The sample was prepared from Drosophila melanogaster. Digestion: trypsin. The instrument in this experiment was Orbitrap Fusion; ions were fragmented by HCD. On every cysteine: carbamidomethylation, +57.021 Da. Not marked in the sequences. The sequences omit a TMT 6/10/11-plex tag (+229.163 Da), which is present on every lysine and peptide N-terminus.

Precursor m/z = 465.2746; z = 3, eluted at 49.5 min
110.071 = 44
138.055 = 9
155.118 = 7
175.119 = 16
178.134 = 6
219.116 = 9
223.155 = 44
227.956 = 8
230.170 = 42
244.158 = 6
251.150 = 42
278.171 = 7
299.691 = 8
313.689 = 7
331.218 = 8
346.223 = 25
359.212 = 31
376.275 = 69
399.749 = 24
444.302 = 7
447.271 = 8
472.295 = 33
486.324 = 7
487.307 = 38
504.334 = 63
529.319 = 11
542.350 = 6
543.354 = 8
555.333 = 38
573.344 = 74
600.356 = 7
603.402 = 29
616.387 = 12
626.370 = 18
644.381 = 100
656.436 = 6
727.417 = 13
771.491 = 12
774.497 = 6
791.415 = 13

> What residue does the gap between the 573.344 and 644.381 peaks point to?
Difference 71.037, in line with alanine (A) (residue mass 71.037).

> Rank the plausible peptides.
ELTAM(+15.99)VQK
How sure: high, 99%
Competing matches: nothing close

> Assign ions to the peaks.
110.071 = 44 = ?
138.055 = 9 = ?
155.118 = 7 = ?
175.119 = 16 = ?
178.134 = 6 = ?
219.116 = 9 = ?
223.155 = 44 = ?
227.956 = 8 = ?
230.170 = 42 = tag ion
244.158 = 6 = y2-NH3(2+)
251.150 = 42 = ?
278.171 = 7 = ?
299.691 = 8 = ?
313.689 = 7 = ?
331.218 = 8 = a1
346.223 = 25 = ?
359.212 = 31 = b1
376.275 = 69 = y1
399.749 = 24 = ?
444.302 = 7 = a2
447.271 = 8 = ?
472.295 = 33 = b2
486.324 = 7 = y2-H2O
487.307 = 38 = y2-NH3
504.334 = 63 = y2
529.319 = 11 = ?
542.350 = 6 = ?
543.354 = 8 = ?
555.333 = 38 = b3-H2O
573.344 = 74 = b3
600.356 = 7 = ?
603.402 = 29 = y3
616.387 = 12 = a4
626.370 = 18 = b4-H2O
644.381 = 100 = b4
656.436 = 6 = ?
727.417 = 13 = b5-CH4SO
771.491 = 12 = ?
774.497 = 6 = ?
791.415 = 13 = b5

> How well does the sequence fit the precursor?
Referenced to the computed m/z of 465.2757, the error is -2.3 ppm.

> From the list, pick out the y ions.
y1, y2 and y3.

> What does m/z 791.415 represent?
m/z 791.415 is identified as b5, representing the first 5 residues (ELTAM), charge 1+.